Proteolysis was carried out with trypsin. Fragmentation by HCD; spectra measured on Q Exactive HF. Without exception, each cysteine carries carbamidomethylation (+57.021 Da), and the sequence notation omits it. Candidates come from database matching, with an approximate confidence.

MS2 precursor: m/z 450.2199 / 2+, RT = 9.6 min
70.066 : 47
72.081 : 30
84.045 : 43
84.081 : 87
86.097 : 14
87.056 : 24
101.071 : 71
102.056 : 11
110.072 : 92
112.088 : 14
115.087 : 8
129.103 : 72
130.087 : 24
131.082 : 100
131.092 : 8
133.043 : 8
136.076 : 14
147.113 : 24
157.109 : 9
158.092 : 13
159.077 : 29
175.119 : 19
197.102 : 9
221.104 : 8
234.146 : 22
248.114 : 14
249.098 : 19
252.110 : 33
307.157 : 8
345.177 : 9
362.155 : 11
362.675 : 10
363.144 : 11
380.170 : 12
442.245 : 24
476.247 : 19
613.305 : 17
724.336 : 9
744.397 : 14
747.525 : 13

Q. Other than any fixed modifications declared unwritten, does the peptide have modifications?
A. No modification to report.

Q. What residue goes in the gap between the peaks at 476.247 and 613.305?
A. With a residue mass of 137.059, histidine (H) matches the gap of 137.058.

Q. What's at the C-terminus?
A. Lysine, i.e. K.

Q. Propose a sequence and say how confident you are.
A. {"SAQHNQSK": "99%"}

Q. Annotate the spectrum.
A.
84.045 imm. Q-17
84.081 imm. K-17
87.056 imm. N
101.071 imm. Q
110.072 imm. H
129.103 y1-18
130.087 y1-17
131.082 a2
147.113 y1
159.077 b2
234.146 y2
307.157 y5^2+
345.177 y3-17
362.675 y6-17^2+
380.170 QHN internal
476.247 y4
613.305 y5
724.336 y6-17